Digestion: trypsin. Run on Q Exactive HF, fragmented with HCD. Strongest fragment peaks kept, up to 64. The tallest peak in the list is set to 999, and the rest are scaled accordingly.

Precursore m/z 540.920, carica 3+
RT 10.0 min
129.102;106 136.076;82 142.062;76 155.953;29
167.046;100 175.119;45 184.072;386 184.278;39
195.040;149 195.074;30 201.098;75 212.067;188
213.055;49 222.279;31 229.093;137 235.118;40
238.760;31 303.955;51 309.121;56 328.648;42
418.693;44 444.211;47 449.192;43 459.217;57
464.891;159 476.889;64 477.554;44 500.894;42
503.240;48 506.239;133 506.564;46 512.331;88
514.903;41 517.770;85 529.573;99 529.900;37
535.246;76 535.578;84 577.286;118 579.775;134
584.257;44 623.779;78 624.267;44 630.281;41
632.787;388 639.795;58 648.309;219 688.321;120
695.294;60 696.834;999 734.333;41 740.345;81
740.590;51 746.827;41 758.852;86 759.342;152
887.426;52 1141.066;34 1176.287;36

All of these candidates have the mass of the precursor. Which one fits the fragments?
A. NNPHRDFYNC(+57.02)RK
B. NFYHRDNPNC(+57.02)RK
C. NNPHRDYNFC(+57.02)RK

It's A: NNPHRDFYNC(+57.02)RK. Tally of matched b and y ions: 9 for A, 1 for B and 7 for C.

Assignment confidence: 99%
Fragment assignments:
577.286: y4
740.345: y5
887.426: y6
444.211: y6(2+)
579.775: y8(2+)
648.309: y9(2+)
696.834: y10(2+)
464.891: y10(3+)
229.093: b2
734.333: b6
129.102: y1-18
639.795: y9-17(2+)
688.321: y10-17(2+)
212.067: b2-17
309.121: b3-17
201.098: a2
535.246: precursor-17(3+)
235.118: PH internal
136.076: imm Y
535.578: precursor-17(3+) iso1